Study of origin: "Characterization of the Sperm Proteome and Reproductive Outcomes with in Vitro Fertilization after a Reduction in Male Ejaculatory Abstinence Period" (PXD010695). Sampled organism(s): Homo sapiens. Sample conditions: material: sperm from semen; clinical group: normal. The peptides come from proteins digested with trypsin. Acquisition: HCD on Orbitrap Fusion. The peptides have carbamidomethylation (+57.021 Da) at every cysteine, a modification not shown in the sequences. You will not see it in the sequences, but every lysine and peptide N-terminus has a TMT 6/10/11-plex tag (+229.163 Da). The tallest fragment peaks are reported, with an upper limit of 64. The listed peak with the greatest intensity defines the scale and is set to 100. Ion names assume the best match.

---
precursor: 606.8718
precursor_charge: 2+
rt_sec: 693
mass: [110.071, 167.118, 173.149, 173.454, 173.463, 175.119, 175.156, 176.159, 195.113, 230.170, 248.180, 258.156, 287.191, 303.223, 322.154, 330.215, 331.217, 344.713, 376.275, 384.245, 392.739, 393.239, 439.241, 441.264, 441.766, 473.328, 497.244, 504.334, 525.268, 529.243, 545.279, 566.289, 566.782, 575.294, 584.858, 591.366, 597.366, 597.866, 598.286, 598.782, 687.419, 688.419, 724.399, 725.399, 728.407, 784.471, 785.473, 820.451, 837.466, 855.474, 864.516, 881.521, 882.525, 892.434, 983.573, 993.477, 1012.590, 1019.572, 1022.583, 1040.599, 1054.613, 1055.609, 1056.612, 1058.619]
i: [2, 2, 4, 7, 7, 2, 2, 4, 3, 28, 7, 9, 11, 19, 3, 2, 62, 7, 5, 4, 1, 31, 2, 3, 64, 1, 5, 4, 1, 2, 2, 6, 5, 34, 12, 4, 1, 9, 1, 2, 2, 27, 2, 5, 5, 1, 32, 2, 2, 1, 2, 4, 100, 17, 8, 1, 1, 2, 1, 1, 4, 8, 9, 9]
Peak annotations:
ion	m/z
PP-CO internal	167.118
PP internal	195.113
tag ion	230.170
a1	303.223
b1	331.217
y4²⁺	344.713
y1	376.275
y5²⁺	393.239
y6²⁺	441.766
y2	504.334
y3	591.366
precursor-H2O²⁺	597.866
y4	688.419
y5	785.473
b6	837.466
y6-H2O	864.516
y6	882.525
Best hit: TPPPSQK
Chance of being right: 0.99
Modified residues: only the fixed ones
Calculated mass: 1211.7280 Da
Explained intensity: 64%
Bonds covered: 6 of 6
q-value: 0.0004
Protein: Golgi-associated RAB2 interactor protein 5B (GARIN5B, Q8N5Q1)
Residues: 502-508